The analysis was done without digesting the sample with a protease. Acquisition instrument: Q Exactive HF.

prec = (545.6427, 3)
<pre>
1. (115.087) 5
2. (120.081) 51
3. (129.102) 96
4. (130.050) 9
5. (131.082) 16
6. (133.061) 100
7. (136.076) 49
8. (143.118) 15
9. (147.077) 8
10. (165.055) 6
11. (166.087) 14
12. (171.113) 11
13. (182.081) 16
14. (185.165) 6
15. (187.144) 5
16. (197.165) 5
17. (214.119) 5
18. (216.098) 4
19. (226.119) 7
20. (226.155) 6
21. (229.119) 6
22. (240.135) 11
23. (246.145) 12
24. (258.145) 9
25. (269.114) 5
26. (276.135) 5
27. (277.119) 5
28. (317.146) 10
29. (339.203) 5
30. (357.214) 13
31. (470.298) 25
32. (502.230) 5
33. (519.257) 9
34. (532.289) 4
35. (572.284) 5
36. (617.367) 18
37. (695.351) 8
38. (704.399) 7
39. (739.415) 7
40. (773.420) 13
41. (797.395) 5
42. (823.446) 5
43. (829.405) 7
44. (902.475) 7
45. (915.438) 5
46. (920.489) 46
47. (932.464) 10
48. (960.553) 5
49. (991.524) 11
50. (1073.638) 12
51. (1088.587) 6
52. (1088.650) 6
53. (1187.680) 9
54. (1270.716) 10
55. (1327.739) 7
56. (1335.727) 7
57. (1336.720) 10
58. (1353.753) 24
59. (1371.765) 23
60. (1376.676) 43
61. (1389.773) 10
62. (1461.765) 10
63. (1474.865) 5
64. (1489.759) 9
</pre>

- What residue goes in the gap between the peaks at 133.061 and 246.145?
  The spacing comes out at 113.084. That corresponds to leucine or isoleucine (L/I), residue mass 113.084.

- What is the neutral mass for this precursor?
  By the relation M = (m/z − 1.00728) × 3, M is 1633.906 Da.

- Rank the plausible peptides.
  * KEVIFSKQLNTTIN (confidence 0.99)

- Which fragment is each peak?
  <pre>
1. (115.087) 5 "none"
2. (120.081) 51 "F immonium"
3. (129.102) 96 "none"
4. (130.050) 9 "none"
5. (131.082) 16 "none"
6. (133.061) 100 "y1"
7. (136.076) 49 "none"
8. (143.118) 15 "none"
9. (147.077) 8 "none"
10. (165.055) 6 "none"
11. (166.087) 14 "none"
12. (171.113) 11 "none"
13. (182.081) 16 "none"
14. (185.165) 6 "none"
15. (187.144) 5 "none"
16. (197.165) 5 "none"
17. (214.119) 5 "none"
18. (216.098) 4 "none"
19. (226.119) 7 "none"
20. (226.155) 6 "none"
21. (229.119) 6 "y2-NH3"
22. (240.135) 11 "b2-H2O"
23. (246.145) 12 "y2"
24. (258.145) 9 "b2"
25. (269.114) 5 "none"
26. (276.135) 5 "none"
27. (277.119) 5 "none"
28. (317.146) 10 "int. NTT"
29. (339.203) 5 "b3-H2O"
30. (357.214) 13 "b3"
31. (470.298) 25 "b4"
32. (502.230) 5 "none"
33. (519.257) 9 "none"
34. (532.289) 4 "none"
35. (572.284) 5 "none"
36. (617.367) 18 "b5"
37. (695.351) 8 "none"
38. (704.399) 7 "b6"
39. (739.415) 7 "none"
40. (773.420) 13 "none"
41. (797.395) 5 "none"
42. (823.446) 5 "none"
43. (829.405) 7 "none"
44. (902.475) 7 "none"
45. (915.438) 5 "none"
46. (920.489) 46 "none"
47. (932.464) 10 "none"
48. (960.553) 5 "b8"
49. (991.524) 11 "none"
50. (1073.638) 12 "b9"
51. (1088.587) 6 "none"
52. (1088.650) 6 "none"
53. (1187.680) 9 "b10"
54. (1270.716) 10 "b11-H2O"
55. (1327.739) 7 "none"
56. (1335.727) 7 "none"
57. (1336.720) 10 "none"
58. (1353.753) 24 "none"
59. (1371.765) 23 "b12-H2O"
60. (1376.676) 43 "none"
61. (1389.773) 10 "b12"
62. (1461.765) 10 "none"
63. (1474.865) 5 "none"
64. (1489.759) 9 "none"
</pre>
Likely co-fragmented peptide: RDIFYKPFHGDIQ [z=3] - 147.077 -> y1; 532.289 -> b4; 695.351 -> b5; 823.446 -> b6; 1376.676 -> b11; 1489.759 -> b12